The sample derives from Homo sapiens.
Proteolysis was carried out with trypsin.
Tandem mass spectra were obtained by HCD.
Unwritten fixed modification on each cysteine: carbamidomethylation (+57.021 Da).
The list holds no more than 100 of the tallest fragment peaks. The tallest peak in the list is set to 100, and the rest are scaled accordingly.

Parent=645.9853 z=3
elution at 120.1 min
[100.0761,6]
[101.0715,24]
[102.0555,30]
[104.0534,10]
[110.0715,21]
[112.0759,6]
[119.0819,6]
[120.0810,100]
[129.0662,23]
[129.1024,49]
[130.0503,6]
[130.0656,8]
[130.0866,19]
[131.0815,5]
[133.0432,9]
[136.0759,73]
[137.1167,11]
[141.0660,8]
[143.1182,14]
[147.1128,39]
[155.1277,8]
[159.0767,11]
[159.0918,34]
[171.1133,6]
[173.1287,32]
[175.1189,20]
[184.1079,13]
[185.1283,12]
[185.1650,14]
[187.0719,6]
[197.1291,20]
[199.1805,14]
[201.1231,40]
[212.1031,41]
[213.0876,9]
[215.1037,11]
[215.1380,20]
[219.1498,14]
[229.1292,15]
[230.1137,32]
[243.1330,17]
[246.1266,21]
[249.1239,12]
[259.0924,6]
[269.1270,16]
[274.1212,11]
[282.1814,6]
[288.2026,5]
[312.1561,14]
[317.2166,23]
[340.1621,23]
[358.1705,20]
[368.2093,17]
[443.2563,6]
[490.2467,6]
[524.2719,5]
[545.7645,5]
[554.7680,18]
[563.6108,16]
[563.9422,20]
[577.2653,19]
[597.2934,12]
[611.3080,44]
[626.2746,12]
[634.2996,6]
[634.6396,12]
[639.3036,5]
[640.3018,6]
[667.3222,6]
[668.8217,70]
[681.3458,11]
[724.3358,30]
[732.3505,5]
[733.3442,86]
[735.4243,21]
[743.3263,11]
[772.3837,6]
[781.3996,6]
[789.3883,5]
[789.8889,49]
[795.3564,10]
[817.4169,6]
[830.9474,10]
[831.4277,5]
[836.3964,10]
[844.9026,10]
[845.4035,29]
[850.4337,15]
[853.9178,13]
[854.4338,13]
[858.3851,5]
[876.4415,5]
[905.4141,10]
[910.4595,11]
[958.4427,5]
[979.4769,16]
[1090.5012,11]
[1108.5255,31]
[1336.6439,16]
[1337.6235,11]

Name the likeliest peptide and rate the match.
#1 AGTQIEN[+0.9840]IEEDFRDGLK [firm]

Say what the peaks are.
{"101.0715": "a(2)", "102.0555": "imm. E", "120.0810": "imm. F", "129.0662": "b(2)", "129.1024": "y(1)-H2O", "130.0866": "y(1)-NH3", "131.0815": "internal GT-CO", "141.0660": "internal GT-H2O", "143.1182": "internal GL-CO", "147.1128": "y(1)", "159.0767": "internal GT", "171.1133": "internal GL", "212.1031": "b(3)-H2O", "215.1380": "internal IE-CO", "230.1137": "b(3)", "243.1330": "internal IE", "259.0924": "internal EE", "317.2166": "y(3)", "340.1621": "b(4)-H2O", "358.1705": "b(4)", "368.2093": "y(6)++", "490.2467": "y(8)++", "545.7645": "y(9)-H2O++", "554.7680": "y(9)++", "611.3080": "y(10)++", "640.3018": "prec-NH3+++", "668.8217": "y(11)++", "724.3358": "y(12)-H2O++", "733.3442": "y(12)++", "735.4243": "y(6)", "789.8889": "y(13)++", "844.9026": "y(14)-H2O++", "845.4035": "y(14)-NH3++", "850.4337": "y(7)", "853.9178": "y(14)++", "979.4769": "y(8)", "1090.5012": "y(9)-H2O", "1108.5255": "y(9)", "1336.6439": "y(11)"}

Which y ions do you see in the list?
y1, y3, y6, y7, y8, y9, y10, y11, y12, y13 and y14.